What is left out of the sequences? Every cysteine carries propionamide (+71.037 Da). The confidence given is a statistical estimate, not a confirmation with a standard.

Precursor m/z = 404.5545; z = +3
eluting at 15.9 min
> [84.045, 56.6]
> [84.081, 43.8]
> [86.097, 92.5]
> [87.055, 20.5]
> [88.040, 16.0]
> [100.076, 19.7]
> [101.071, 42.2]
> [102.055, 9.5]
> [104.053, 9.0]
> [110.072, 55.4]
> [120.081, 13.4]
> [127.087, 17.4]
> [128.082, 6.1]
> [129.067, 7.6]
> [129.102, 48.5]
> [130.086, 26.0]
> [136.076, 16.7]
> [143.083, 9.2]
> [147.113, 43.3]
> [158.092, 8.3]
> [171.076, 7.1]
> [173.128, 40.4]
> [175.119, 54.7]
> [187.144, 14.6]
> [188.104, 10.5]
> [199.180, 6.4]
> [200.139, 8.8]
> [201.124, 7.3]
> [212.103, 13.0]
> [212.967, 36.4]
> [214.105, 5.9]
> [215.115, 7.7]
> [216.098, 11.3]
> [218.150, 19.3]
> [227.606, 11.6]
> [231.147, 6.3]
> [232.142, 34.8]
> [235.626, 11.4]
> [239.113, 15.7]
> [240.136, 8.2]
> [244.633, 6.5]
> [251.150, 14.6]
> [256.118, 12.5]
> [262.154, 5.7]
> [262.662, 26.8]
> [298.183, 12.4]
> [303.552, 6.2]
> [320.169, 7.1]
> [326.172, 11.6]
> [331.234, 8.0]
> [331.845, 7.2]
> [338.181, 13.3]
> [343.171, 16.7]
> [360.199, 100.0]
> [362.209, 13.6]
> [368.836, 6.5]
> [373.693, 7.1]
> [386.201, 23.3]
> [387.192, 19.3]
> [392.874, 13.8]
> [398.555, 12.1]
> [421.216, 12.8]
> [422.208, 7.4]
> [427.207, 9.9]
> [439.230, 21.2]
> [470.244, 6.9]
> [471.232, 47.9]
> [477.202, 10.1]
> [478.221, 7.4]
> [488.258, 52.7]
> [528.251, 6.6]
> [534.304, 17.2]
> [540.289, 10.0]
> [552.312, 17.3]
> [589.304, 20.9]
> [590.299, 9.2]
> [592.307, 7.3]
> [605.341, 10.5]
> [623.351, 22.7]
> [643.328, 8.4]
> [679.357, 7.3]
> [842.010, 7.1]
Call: SLHTLATQQGR
Confidence: high, 99%
Next best: none
Calculated monoisotopic mass: 1210.6418 Da; Error: -0.1 ppm; Share of listed intensity explained: 52%; Bonds covered: 9 of 10; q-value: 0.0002; Protein: Tubulin-specific chaperone D (TBCD, Q28205); Position in protein: 638-648; Protein's organism: Bos taurus; Observed mass: 1210.642 Da; Order taken from the database: S1-L2
Marked peaks: 175.119: y1, 232.142: y2, 360.199: y3, 488.258: y4, 244.633: y4^2, 589.304: y5, 201.124: b2, 338.181: b3, 439.230: b4, 552.312: b5, 623.351: b6, 158.092: y1-NH3, 215.115: y2-NH3, 343.171: y3-NH3, 470.244: y4-H2O, 471.232: y4-NH3, 320.169: b3-H2O, 421.216: b4-H2O, 534.304: b5-H2O, 605.341: b6-H2O, 173.128: a2, 398.555: parent-H2O^3, 239.113: internal-HT, 251.150: internal-LH, 84.045: Q-NH3 immonium, 86.097: L/I immonium, 101.071: Q immonium, 110.072: H immonium

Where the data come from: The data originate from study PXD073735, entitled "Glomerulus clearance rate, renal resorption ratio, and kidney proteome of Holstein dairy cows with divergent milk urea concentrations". The sample is from Bos taurus. Sample details: strain: German Holstein; material: kidney cortex and medulla; medium: total mixed ration, 15% crude protein. The proteins were cleaved with trypsin. What were the spectra measured on? Q Exactive HF.